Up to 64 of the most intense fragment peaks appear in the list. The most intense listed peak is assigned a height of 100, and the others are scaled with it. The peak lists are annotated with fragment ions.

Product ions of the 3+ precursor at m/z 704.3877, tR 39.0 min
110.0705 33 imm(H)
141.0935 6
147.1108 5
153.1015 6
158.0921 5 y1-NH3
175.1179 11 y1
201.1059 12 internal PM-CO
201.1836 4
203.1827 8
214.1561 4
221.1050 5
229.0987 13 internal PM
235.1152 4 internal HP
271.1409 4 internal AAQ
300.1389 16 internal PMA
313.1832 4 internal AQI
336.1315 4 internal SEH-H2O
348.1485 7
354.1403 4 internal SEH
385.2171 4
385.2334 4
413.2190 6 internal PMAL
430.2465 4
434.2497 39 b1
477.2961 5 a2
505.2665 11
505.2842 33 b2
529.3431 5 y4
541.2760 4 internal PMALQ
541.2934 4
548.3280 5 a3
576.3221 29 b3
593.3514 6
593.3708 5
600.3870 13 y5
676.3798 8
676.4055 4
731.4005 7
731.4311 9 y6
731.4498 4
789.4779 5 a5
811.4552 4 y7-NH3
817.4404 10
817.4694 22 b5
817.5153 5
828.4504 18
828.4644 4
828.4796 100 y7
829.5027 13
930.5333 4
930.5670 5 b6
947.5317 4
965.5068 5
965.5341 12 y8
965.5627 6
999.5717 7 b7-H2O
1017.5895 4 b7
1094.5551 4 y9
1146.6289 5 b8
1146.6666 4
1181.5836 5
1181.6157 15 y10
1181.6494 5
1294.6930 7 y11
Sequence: (+304.21)-EAAQIISEHPMALQLR (99%)
Mods: an iTRAQ 8-plex tag on the N-terminus; Molecular formula: C85[13C]7H155N26[15N]O27S; Precursor mass error: -4.7 ppm; Explained intensity: 70%; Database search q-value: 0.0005; Source protein: Prokaryotic stomatin (TEU_10960, A0A097QWE9); Measured neutral mass: 2110.141 Da; Order not fixed by the main ion series: Q4-I5, L13-L15

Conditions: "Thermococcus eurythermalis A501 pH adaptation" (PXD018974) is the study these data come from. The sample is from Thermococcus eurythermalis. Experimental condition: strain: A501; material: cells; medium: Thermococcales rich medium; time: mid-exponential phase; mixed conditions: pH 4, pH 7 (control), pH 9; genome: CP008887-CP008888. Proteins were proteolysed with trypsin. Instrument: TripleTOF 5600.